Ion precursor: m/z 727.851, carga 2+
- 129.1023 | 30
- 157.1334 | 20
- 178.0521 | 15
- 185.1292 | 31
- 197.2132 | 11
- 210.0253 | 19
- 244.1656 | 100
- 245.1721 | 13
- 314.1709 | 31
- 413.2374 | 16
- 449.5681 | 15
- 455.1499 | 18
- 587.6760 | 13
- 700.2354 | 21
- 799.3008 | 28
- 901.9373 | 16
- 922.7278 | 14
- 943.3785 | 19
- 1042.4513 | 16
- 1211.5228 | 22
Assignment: LAEVVNMHDSDPK
Confidence in the match: 0.90
Modifications: none; Formula: C61H99N17O22S; Calculated monoisotopic mass: 1453.6871 Da; Bonds covered: 5 of 12; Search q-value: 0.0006; Measured neutral mass: 1453.687 Da; Order not fixed by the main ion series: L1-A2, N6-D11, P12-K13
Fragment annotation: {"244.1656": "y2", "314.1709": "b3", "185.1292": "b2", "129.1023": "y1-H2O", "1211.5228": "b11", "157.1334": "a2", "943.3785": "y8", "455.1499": "internal HDSD", "1042.4513": "y9", "413.2374": "b4"}

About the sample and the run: The digestion used trypsin. Mass spectrometer: Q Exactive. Fragmentation method: HCD.